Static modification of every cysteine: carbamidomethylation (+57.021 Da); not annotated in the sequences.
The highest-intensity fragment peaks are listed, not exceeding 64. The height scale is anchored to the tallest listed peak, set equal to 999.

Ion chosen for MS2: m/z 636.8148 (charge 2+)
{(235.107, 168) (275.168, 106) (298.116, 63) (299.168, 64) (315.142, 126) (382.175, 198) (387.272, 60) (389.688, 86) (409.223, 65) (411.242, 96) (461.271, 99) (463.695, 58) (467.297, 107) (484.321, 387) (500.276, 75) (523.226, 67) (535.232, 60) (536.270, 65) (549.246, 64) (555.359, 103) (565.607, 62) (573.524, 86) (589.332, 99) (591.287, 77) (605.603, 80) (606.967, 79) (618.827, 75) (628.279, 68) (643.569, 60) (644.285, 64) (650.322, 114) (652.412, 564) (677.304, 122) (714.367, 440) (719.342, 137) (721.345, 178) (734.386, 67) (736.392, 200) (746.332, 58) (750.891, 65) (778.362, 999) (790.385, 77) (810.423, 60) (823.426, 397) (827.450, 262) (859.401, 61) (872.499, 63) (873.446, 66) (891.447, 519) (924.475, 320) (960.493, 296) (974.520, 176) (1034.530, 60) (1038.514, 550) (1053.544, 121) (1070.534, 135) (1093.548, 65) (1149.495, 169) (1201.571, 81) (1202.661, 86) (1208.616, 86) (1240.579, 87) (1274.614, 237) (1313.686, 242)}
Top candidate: AYFLGYM[Oxidation]VHR
How sure: very strong
Could also be: none found
Molecular formula: C60H85N15O14S
Bond coverage: 6 of 9
Precursor neutral mass: 1271.615 Da
Ions assigned:
{(235.107, 168)[b2+] (275.168, 106)[?] (298.116, 63)[?] (299.168, 64)[?] (315.142, 126)[?] (382.175, 198)[b3+] (387.272, 60)[?] (389.688, 86)[y6++] (409.223, 65)[?] (411.242, 96)[y3+] (461.271, 99)[?] (463.695, 58)[?] (467.297, 107)[?] (484.321, 387)[?] (500.276, 75)[?] (523.226, 67)[?] (535.232, 60)[?] (536.270, 65)[?] (549.246, 64)[?] (555.359, 103)[?] (565.607, 62)[?] (573.524, 86)[?] (589.332, 99)[?] (591.287, 77)[?] (605.603, 80)[?] (606.967, 79)[?] (618.827, 75)[?] (628.279, 68)[?] (643.569, 60)[?] (644.285, 64)[?] (650.322, 114)[?] (652.412, 564)[?] (677.304, 122)[?] (714.367, 440)[y6-CH4SO+] (719.342, 137)[?] (721.345, 178)[y5+] (734.386, 67)[?] (736.392, 200)[?] (746.332, 58)[?] (750.891, 65)[?] (778.362, 999)[y6+] (790.385, 77)[?] (810.423, 60)[?] (823.426, 397)[?] (827.450, 262)[y7-CH4SO+] (859.401, 61)[?] (872.499, 63)[?] (873.446, 66)[?] (891.447, 519)[y7+] (924.475, 320)[?] (960.493, 296)[?] (974.520, 176)[y8-CH4SO+] (1034.530, 60)[?] (1038.514, 550)[y8+] (1053.544, 121)[?] (1070.534, 135)[?] (1093.548, 65)[?] (1149.495, 169)[?] (1201.571, 81)[y9+] (1202.661, 86)[?] (1208.616, 86)[?] (1240.579, 87)[?] (1274.614, 237)[?] (1313.686, 242)[?]}

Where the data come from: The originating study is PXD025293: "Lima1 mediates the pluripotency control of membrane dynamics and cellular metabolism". The origin of the sample is Mus musculus. Recorded for this sample: treatment: proximity-dependent biotinylation of Lima1 interactors; extract: anti-biotin antibody enrichment of biotinylated peptides. The enzyme used for digestion was trypsin. The measurements were made on timsTOF Pro. Fragment peaks have been charge-reduced to 1+ wherever their charge could be determined.